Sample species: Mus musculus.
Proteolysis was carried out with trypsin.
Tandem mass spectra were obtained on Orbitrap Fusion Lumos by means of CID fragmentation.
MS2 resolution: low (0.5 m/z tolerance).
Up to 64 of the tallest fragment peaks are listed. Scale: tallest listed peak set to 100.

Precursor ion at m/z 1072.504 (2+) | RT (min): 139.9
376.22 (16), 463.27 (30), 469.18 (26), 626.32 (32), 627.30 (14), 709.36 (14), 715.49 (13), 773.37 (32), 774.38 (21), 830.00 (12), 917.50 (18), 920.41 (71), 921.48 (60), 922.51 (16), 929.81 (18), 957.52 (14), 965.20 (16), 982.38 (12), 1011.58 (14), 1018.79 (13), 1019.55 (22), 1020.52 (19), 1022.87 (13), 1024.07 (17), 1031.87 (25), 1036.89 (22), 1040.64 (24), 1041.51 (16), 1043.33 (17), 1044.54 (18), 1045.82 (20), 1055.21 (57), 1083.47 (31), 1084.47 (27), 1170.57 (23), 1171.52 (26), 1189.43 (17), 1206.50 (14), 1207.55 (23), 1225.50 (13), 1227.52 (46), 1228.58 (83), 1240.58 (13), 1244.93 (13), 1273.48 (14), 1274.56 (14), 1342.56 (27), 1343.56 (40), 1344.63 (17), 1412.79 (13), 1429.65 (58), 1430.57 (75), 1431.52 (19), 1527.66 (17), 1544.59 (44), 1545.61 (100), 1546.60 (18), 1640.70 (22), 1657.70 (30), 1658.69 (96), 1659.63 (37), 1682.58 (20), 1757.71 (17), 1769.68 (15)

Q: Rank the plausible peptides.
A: NTATVLDSDGSYFM(ox)YSK(tmt)
Conf.: firm

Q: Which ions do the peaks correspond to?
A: y1 376.22; y2 463.27; y3 626.32; y4 773.37; y5 920.41; y6 1083.47; y7 1170.57; y8 1227.52; y9 1342.56; y10 1429.65; y11 1544.59; y12 1657.70; y15^2 965.20; b9 917.50; y11-NH3 1527.66; y12-NH3 1640.70; b5-H2O 469.18; b11-H2O 1043.33; b12-H2O 1206.50; b12-NH3 1207.55; y10^2 or b7 715.49; y3 isotope 627.30; y4 isotope 774.38

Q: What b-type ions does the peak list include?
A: b9.

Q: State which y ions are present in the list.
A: y1, y2, y3, y4, y5, y6, y7, y8, y9, y10, y11, y12 and y15.